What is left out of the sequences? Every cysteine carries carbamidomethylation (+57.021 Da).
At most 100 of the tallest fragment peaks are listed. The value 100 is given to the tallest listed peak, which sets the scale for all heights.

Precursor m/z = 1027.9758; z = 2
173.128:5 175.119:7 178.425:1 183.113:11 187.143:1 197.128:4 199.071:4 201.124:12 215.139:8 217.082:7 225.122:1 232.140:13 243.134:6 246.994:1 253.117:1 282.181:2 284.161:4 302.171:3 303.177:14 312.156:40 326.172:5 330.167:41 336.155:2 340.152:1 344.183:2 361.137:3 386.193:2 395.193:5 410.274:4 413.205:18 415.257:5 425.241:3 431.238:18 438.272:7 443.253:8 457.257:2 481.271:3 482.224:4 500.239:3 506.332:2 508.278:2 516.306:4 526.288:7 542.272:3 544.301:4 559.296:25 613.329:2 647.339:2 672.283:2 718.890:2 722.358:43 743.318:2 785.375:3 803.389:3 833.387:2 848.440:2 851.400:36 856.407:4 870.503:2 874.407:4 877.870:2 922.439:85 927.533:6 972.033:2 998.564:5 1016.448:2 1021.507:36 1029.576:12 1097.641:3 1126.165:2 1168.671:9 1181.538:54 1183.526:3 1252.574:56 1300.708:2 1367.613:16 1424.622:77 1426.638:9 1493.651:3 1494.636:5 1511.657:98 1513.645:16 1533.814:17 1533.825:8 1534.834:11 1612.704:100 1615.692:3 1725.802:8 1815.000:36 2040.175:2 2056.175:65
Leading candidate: LSELTSGDACVAEYQQAGR [almost certain]
Mods: only the fixed ones | Formula: C84H135N25O33S | Mass error: -0.2 ppm | Explained intensity: 76% | Stretches of unproven order: L1-S2
Annotated peaks: y15 1612.704 | y14 1511.657 | y8 922.439 | y13 1424.622 | y11 1252.574 | y10 1181.538 | y6 722.358 | b3 330.167 | b3-H2O 312.156 | y9 1021.507 | y7 851.400 | y5 559.296 | y4 431.238 | y12 1367.613 | y3 303.177 | y2 232.140 | b2 201.124 | b2-H2O 183.113 | y16 1725.802 | b4 443.253 | internal-LT 215.139 | internal-SE 217.082 | y1 175.119 | b5-H2O 526.288 | internal-EL 243.134 | a2 173.128 | y14-NH3 1494.636 | a4 415.257 | internal-ELT-H2O 326.172 | internal-SE-H2O 199.071 | internal-LT-H2O 197.128 | b9-H2O 856.407 | b9 874.407 | a5 516.306 | b5 544.301 | internal-TSGD 361.137 | b8 803.389 | a3 302.171 | b8-H2O 785.375 | y5-NH3 542.272 | b4-H2O 425.241 | y14-H2O 1493.651 | internal-ELT 344.183 | b6-H2O 613.329 | b10-H2O 1016.448 | y7-H2O 833.387 | internal-LT-CO 187.143 | internal-EL-H2O 225.122

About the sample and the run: Species: Enterobacter cloacae. Experimental condition: strain: ATCC 23355; material: cell lysate; extract: streptavidin enrichment of click-labelled proteins. The digest was prepared with trypsin. The data come from Q Exactive Plus. Fragment peaks have been charge-reduced to 1+ wherever their charge could be determined.